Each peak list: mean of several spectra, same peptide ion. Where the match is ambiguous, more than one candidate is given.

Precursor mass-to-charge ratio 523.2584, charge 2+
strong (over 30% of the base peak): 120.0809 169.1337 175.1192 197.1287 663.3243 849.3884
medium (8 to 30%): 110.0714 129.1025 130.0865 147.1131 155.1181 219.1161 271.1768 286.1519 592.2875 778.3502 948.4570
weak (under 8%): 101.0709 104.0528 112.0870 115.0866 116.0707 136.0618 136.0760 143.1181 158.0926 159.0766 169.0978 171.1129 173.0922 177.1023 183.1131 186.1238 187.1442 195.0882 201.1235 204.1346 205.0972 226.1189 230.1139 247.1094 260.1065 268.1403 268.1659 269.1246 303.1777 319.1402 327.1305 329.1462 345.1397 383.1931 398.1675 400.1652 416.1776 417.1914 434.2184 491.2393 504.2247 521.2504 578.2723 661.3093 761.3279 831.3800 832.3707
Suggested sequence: PVADAASMQR - 0.99
Mods: none
Formula: C42H72N14O15S
Intensity explained: 65%
Bond coverage: 9 of 9
Protein's organism: Escherichia coli
Order not shown by the fragments: none
Peak labels: [(101.0709, "immonium Q"), (104.0528, "immonium M"), (112.0870, "immonium R-NH3"), (143.1181, "int. VA-CO"), (158.0926, "y1-NH3"), (159.0766, "int. AS"), (169.1337, "a2"), (171.1129, "int. VA"), (175.1192, "y1"), (197.1287, "b2"), (230.1139, "int. AAS"), (260.1065, "int. MQ"), (268.1659, "b3"), (286.1519, "y2-NH3"), (303.1777, "y2"), (329.1462, "int. ADAA"), (345.1397, "int. DAAS"), (383.1931, "b4"), (417.1914, "y3-NH3"), (434.2184, "y3"), (504.2247, "y4-NH3"), (521.2504, "y4"), (592.2875, "y5"), (663.3243, "y6"), (761.3279, "y7-NH3"), (778.3502, "y7"), (831.3800, "y8-H2O"), (849.3884, "y8"), (948.4570, "y9")]

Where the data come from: The material is from Escherichia coli. Precursor fragmentation: HCD.